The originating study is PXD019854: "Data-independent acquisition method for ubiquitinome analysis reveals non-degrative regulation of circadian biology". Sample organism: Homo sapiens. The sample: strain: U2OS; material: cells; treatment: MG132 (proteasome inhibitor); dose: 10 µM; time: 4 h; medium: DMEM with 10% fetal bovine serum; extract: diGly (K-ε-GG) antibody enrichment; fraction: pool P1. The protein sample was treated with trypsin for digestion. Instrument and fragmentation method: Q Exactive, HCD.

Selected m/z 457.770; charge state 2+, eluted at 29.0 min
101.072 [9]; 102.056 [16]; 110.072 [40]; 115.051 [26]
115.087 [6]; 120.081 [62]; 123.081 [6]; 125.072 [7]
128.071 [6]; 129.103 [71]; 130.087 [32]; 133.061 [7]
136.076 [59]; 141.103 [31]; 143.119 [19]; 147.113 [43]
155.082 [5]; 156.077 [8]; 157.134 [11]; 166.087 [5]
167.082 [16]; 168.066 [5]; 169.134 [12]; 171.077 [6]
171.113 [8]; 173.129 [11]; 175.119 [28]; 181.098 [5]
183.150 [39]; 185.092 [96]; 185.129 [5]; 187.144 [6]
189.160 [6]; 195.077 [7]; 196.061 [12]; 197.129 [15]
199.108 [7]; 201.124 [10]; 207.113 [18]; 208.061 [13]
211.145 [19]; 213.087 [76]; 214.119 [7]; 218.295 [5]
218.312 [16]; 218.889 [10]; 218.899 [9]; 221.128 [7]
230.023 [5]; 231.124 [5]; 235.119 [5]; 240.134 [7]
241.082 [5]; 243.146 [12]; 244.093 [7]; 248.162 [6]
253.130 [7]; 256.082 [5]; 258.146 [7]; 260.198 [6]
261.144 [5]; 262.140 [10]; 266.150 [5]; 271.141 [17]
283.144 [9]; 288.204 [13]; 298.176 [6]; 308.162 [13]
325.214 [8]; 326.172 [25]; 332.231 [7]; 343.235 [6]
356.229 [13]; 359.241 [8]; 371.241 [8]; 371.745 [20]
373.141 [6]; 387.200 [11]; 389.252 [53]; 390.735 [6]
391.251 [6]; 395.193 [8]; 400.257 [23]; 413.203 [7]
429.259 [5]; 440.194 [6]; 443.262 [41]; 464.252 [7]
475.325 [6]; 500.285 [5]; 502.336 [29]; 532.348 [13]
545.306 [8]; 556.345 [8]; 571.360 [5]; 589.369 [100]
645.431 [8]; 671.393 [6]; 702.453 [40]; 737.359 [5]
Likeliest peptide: DPLSLK[GG]K, 0.99
Calculated monoisotopic mass: 913.5233 Da; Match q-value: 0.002; Protein match: Protocadherin Fat 1 (FAT1, Q14517); Protein positions: 1498-1504; Taxon: Homo sapiens; Order not fixed by the main ion series: none
Fragment matches: 129.10 (y1-H2O), 130.09 (y1-NH3), 147.11 (y1), 185.09 (a2), 195.08 (b2-H2O), 213.09 (b2), 298.18 (a3), 308.16 (b3-H2O), 326.17 (b3), 371.24 (y2-H2O), 389.25 (y2), 391.25 (y6-H2O++), 395.19 (b4-H2O), 400.26 (y6++), 413.20 (b4), 443.26 (internal-SLK[GG]), 502.34 (y3), 556.35 (internal-LSLK[GG]), 571.36 (y4-H2O), 589.37 (y4), 702.45 (y5)